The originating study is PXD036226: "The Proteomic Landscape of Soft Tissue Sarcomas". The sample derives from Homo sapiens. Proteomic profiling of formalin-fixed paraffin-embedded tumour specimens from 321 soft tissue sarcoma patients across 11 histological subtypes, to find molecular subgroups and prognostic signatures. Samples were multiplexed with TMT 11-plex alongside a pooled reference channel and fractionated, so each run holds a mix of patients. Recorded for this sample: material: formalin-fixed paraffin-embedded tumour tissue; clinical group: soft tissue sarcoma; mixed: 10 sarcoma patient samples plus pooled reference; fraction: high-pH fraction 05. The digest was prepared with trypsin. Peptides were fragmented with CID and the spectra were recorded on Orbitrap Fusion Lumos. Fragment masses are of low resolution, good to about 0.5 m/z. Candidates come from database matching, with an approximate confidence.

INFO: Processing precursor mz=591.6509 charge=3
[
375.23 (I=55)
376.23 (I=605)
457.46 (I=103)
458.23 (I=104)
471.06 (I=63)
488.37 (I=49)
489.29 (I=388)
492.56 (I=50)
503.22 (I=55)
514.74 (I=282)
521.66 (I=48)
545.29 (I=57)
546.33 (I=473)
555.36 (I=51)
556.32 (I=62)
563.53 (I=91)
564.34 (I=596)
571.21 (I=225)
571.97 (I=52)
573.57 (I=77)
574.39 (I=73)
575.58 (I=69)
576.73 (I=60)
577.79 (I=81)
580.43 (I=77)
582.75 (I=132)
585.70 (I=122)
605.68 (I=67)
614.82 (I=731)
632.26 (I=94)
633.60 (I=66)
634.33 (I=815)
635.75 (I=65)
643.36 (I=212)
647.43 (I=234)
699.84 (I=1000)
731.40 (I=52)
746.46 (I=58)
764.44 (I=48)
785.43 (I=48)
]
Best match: (tmt)-IAQ(deam)LEEQVEQEAR, 60% or (tmt)-IAQLEEQ(deam)VEQEAR, 15%
The doubt is over which residue is modified.
Assigned peaks (first sequence): 699.84 -> b10++ | 571.21 -> b8++ | 585.70 -> precursor-H2O+++ | 458.23 -> b6++ | 632.26 -> y5 | 375.23 -> y3 | 503.22 -> y4 | 731.40 -> y6 | 785.43 -> b5 | 764.44 -> b11++